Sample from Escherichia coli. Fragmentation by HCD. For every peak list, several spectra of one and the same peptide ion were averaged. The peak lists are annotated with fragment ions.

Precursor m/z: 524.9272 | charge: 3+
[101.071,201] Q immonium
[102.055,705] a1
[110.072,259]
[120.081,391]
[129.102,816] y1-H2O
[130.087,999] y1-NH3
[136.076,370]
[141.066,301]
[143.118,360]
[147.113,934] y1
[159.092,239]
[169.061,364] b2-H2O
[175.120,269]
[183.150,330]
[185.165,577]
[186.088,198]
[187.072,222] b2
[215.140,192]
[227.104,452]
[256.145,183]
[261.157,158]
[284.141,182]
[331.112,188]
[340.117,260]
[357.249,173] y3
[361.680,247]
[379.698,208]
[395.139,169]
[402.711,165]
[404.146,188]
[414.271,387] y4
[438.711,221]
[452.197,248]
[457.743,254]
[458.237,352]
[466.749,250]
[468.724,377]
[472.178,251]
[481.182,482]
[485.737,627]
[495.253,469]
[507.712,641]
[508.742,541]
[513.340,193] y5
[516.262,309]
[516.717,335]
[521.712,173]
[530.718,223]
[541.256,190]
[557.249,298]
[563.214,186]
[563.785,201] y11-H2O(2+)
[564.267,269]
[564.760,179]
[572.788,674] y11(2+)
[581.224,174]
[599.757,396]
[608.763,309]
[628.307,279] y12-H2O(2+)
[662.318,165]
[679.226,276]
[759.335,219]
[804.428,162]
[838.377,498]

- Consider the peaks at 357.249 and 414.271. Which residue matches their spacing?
  Peak-to-peak difference 57.022; matches glycine (G), residue mass 57.021.

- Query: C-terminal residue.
  The residue is lysine (K).

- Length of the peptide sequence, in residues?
  15 residues in total.

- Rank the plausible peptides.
  EGIEPDQPGVVGPIK with a potassium ion in place of a proton (+37.956 Da) (unlocalised)
Confidence: near certain, 99%

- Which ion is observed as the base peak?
  m/z: 130.087 | Ion: y1-NH3 | Description: the last residue (K), charge 1+ after loss of ammonia